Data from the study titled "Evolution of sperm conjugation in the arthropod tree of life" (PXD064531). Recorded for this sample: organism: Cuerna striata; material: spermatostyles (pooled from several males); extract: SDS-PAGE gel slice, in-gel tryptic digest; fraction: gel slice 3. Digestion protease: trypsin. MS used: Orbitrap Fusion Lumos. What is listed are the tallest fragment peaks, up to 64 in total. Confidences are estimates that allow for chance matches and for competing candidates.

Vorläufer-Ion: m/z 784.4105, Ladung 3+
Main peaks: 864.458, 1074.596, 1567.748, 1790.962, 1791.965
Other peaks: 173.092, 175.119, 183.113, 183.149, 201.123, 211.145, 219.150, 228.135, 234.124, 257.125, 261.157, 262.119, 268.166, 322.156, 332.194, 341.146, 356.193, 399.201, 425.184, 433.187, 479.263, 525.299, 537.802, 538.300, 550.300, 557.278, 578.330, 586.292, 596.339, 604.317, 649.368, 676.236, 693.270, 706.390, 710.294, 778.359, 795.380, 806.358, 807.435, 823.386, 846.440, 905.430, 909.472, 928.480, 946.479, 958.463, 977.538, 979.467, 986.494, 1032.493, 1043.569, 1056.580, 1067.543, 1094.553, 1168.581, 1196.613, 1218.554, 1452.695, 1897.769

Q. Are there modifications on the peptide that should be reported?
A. Modifications to report: none.

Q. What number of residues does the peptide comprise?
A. 24 residues long.

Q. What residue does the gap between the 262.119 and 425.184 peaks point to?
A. The spacing of 163.065 matches tyrosine (Y), whose residue mass is 163.063.

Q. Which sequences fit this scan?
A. NFYGGNGIVGAQVPLGTGVAFANK
Probability: 0.99

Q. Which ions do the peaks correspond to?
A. y11 1074.596, y9 864.458, int(PL-CO) 183.149, a2 234.124, y11-H2O 1056.580, y5 550.300, y4 479.263, y7 706.390, b7 710.294, int(PL) 211.145, y10 977.538, b8-NH3 806.358, b7-NH3 693.270, y9-H2O 846.440, b3 425.184, y8 807.435, y2 261.157, b11-H2O 1032.493, b2 262.119, int(PLG) 268.166, int(GAQ) 257.125, y3 332.194, y12-H2O(2+) 578.330, int(VGAQ) 356.193, b10 979.467, y6 649.368, int(QV) 228.135, y11(2+) 537.802